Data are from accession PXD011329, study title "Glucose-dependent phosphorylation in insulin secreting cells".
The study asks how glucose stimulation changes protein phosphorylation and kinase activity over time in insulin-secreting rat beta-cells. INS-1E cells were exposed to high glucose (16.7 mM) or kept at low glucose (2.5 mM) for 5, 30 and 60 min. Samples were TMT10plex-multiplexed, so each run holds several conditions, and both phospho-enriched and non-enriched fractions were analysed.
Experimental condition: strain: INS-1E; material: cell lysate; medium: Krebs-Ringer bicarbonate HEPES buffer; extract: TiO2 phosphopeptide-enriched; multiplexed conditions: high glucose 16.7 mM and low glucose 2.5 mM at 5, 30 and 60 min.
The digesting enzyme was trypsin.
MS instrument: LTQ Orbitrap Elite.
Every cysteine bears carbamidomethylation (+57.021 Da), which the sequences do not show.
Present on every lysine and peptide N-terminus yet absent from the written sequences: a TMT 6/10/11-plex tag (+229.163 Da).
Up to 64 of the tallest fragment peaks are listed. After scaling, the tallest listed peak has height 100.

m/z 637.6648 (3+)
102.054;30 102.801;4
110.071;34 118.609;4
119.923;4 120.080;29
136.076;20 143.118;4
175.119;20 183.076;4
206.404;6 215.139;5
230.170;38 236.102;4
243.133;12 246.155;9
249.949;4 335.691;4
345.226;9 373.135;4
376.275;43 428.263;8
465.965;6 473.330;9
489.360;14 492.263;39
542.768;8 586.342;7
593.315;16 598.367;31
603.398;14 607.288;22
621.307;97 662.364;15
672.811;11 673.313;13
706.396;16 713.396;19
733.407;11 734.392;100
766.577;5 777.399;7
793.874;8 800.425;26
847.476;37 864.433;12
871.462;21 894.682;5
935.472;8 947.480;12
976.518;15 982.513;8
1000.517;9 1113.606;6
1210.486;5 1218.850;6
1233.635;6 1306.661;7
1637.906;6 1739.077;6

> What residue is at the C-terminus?
Arginine [R].

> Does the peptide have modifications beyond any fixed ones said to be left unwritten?
Yes. To be listed: oxidation on M12.

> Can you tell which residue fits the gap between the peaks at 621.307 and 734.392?
That is a gap of 113.085, so it matches leucine or isoleucine (L/I) (residue mass 113.084).

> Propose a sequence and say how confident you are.
#1 FDEILEASDGIM(+15.99)VAR, 99%

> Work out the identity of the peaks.
immonium E at 102.054, immonium F at 120.080, y1 at 175.119, internal EI-CO at 215.139, whole tag at 230.170, internal EI at 243.133, y2 at 246.155, y3 at 345.226, y4-CH4SO at 428.263, b2 at 492.263, a3 at 593.315, y6-CH4SO at 598.367, b3 at 621.307, y6 at 662.364, a4 at 706.396, y7-CH4SO at 713.396, b4 at 734.392, y7 at 777.399, y8-CH4SO at 800.425, b5 at 847.476, y8 at 864.433, y9-CH4SO at 871.462, y9 at 935.472, b6 at 976.518